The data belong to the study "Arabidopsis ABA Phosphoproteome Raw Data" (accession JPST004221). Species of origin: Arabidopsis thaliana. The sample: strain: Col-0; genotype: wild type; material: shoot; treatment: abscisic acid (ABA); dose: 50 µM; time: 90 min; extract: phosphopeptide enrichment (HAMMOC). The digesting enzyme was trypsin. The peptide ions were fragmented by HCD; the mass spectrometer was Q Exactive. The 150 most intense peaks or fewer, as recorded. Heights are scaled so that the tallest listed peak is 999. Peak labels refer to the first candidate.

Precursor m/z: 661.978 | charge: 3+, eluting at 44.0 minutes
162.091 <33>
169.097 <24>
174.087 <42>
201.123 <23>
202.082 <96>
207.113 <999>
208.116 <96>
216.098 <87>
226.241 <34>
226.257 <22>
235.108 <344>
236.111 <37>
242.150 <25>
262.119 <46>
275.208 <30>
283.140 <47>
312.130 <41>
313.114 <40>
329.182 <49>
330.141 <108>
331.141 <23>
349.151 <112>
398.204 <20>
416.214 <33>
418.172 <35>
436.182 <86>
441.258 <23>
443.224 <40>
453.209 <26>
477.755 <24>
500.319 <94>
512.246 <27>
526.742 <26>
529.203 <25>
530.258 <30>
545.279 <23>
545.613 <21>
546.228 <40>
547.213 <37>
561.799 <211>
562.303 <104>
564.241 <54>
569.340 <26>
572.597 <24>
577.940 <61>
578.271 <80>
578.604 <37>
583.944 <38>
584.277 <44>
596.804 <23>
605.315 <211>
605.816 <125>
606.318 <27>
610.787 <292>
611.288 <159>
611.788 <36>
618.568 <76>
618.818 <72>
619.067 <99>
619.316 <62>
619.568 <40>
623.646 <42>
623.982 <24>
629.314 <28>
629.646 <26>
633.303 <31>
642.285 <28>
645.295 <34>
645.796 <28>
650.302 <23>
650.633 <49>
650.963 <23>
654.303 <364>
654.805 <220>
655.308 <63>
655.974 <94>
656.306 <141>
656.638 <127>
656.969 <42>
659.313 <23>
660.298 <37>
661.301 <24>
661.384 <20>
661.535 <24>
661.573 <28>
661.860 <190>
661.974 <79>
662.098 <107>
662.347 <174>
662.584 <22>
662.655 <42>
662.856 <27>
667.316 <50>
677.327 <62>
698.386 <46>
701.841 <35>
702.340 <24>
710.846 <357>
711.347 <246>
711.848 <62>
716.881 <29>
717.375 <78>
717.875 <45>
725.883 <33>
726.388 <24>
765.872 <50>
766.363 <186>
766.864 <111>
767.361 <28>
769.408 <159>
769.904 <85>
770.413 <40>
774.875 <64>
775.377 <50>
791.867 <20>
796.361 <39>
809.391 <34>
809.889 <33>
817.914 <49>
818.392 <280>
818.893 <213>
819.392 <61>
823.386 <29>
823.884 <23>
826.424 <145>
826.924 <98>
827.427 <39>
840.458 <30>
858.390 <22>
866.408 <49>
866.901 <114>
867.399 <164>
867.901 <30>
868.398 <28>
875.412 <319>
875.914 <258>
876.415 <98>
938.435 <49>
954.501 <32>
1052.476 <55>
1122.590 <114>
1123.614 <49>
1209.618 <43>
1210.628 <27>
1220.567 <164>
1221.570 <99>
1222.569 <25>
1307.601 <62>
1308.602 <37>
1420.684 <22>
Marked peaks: y2 (275.208), y4 (500.319), y5 (667.316), y6 (796.361), y7 (867.399), y8 (938.435), y9 (1052.476), y9++ (526.742), y11 (1220.567), y11++ (610.787), y12 (1307.601), y12++ (654.303), y13 (1420.684), y13++ (710.846), y14++ (774.875), y15++ (818.392), y16++ (875.412), y16+++ (583.944), b2 (235.108), b3 (349.151), b4 (436.182), b5 (564.241), b6 (677.327), y4-NH3++ (242.150), y5-H3PO4 (569.340), y6-H3PO4 (698.386), y8-H3PO4 (840.458), y9-H3PO4 (954.501), y9-H3PO4++ (477.755), y11-H3PO4 (1122.590), y11-H3PO4++ (561.799), y12-H3PO4 (1209.618), y12-H3PO4++ (605.315), y12-H2O++ (645.295), y13-H2O++ (701.841), y14-H3PO4++ (725.883), y14-H2O++ (765.872), y14-NH3++ (766.363), y15-H2O++ (809.391), y16-H3PO4++ (826.424), y16-H2O++ (866.408), y16-NH3++ (866.901), b4-H2O (418.172), b5-H2O (546.228), b5-NH3 (547.213), b6-H2O (659.313), b6-NH3 (660.298), a2 (207.113), precursor-H3PO4+++ (629.314), precursor-H2O+++ (655.974), precursor-NH3+++ (656.306), precursor+++ (661.974), PA internal (169.097), NS-CO internal (174.087), LS internal (201.123), NS internal (202.082), SQ internal (216.098), FN internal (262.119), PAN internal (283.140), NSQ-H2O internal (312.130), SQL internal (329.182), NSQ internal (330.141), SQLS internal (416.214), NSQL internal (443.224), a2 M+1 (208.116), b2 M+1 (236.111), NSQ internal M+1 (331.141), y11-H3PO4++ M+1 (562.303), y16+++ M+1 (584.277), y12-H3PO4++ M+1 (605.816), y12-H3PO4++ M+2 (606.318), y11++ M+1 (611.288), y11++ M+2 (611.788), precursor-H3PO4+++ M+1 (629.646), y12-H2O++ M+1 (645.796), y12++ M+1 (654.805), y12++ M+2 (655.308), precursor-NH3+++ M+1 (656.638), precursor-NH3+++ M+2 (656.969), b6-NH3 M+1 (661.301), y13-H2O++ M+1 (702.340), y13++ M+1 (711.347), y13++ M+2 (711.848), y14-H3PO4++ M+1 (726.388), y14-NH3++ M+1 (766.864), y14-NH3++ M+2 (767.361), y14++ M+1 (775.377), y15-H2O++ M+1 (809.889), y15++ M+1 (818.893), y15++ M+2 (819.392), y16-H3PO4++ M+1 (826.924), y16-H3PO4++ M+2 (827.427), y7 M+1 (868.398), y16++ M+1 (875.914), y16++ M+2 (876.415), y12-H3PO4 M+1 (1210.628), y11 M+1 (1221.570), y11 M+2 (1222.569), y12 M+1 (1308.602)
Candidates:
#1 SFNSQLSPANAAES(+79.97)PQKK: 0.99
Calculated monoisotopic mass: 1982.9099 Da; Share of listed intensity explained: 80%; Backbone bonds with an ion: 13 of 17; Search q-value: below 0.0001; Neutral mass: 1982.912 Da